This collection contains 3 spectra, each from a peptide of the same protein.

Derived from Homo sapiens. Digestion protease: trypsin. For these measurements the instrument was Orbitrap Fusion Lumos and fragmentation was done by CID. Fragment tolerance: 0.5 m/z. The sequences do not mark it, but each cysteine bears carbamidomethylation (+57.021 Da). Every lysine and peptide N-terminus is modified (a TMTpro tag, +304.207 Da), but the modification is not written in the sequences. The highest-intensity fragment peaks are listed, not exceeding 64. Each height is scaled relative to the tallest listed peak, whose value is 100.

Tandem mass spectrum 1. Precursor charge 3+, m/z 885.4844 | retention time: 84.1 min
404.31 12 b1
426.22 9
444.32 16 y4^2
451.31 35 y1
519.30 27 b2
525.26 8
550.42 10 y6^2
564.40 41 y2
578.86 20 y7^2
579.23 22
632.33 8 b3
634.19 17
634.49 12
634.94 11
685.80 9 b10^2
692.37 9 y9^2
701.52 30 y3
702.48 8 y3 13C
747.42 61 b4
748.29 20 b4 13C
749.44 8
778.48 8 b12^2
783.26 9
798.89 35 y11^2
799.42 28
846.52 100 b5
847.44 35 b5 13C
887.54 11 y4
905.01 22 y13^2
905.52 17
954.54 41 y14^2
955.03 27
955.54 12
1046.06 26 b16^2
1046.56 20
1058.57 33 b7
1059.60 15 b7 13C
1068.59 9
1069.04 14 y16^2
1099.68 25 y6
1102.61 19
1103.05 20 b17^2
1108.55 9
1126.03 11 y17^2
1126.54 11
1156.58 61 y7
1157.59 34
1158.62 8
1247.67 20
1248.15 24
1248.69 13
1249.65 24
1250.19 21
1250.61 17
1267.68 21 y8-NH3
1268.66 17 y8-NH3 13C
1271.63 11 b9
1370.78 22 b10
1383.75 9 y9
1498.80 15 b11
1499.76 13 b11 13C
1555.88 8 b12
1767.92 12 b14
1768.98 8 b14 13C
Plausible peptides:
* VDIDVPDVNVQGPDWHLK [99%]

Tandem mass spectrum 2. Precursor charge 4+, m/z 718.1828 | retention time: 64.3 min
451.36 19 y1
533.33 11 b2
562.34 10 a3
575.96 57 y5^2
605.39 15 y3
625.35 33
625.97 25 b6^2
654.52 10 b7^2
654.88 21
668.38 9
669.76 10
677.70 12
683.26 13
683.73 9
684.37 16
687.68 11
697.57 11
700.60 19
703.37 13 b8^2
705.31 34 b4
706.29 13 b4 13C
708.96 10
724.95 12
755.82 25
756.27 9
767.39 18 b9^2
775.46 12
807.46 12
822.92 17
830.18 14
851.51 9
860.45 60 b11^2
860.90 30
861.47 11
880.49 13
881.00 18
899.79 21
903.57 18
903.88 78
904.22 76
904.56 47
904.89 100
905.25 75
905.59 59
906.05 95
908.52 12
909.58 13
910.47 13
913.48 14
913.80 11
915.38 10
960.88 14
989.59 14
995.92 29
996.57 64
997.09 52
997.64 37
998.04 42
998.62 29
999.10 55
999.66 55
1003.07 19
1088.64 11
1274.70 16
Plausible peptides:
* VEGDLKGPEADIKGPK [99%]

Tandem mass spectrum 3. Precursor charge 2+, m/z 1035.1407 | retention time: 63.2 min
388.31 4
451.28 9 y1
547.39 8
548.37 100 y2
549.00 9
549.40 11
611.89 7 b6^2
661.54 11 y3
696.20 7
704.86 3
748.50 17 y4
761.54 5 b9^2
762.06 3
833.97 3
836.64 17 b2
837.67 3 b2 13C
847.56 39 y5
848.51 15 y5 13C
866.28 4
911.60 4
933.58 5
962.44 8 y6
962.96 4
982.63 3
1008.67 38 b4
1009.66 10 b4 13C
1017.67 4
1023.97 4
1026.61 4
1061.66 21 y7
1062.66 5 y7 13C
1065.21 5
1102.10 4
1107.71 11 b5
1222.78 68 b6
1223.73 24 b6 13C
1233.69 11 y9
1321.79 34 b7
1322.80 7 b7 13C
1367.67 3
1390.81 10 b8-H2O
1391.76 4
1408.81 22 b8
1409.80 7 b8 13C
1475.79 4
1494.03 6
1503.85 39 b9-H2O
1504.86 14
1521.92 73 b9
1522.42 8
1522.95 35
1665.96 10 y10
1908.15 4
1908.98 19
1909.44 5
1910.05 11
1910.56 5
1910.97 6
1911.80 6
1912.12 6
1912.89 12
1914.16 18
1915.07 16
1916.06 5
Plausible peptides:
* VKGDVDVSLPK [99%]

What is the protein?
Neuroblast differentiation-associated protein AHNAK (AHNAK, Q09666).